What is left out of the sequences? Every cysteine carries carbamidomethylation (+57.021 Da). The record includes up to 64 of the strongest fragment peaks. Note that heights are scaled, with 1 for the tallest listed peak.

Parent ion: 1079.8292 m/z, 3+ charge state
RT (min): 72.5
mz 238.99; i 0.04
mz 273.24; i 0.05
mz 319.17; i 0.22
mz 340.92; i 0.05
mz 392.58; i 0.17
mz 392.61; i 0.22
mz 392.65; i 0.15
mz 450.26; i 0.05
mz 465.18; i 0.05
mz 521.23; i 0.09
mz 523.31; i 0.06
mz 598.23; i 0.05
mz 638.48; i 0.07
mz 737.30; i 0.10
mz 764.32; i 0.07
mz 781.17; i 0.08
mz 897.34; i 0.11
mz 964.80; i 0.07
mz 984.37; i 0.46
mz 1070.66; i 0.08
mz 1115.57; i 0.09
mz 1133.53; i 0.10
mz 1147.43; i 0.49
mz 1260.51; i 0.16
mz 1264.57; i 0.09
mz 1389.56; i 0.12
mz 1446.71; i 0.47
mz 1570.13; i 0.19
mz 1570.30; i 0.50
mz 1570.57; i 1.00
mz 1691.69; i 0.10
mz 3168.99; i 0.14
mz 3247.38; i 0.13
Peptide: KGDGNYEIQQMLGITSLEIYSCSESDSGR (90%)
Matched intensity: 34%
Backbone bonds with an ion: 11 of 28
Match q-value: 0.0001
Measured neutral mass: 3236.466 Da
Fragment matches:
ion	m/z
y3	319.17
y5	521.23
y7	737.30
b7	764.32
y8	897.34
y9	984.37
b10	1133.53
y10	1147.43
y11	1260.51
b11	1264.57
y12	1389.56

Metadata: The sample analysed here came from Schistosoma mansoni. Sample conditions: material: esophageal fragment; time: adult, 45 days after mouse infection. Protein digestion was performed with trypsin.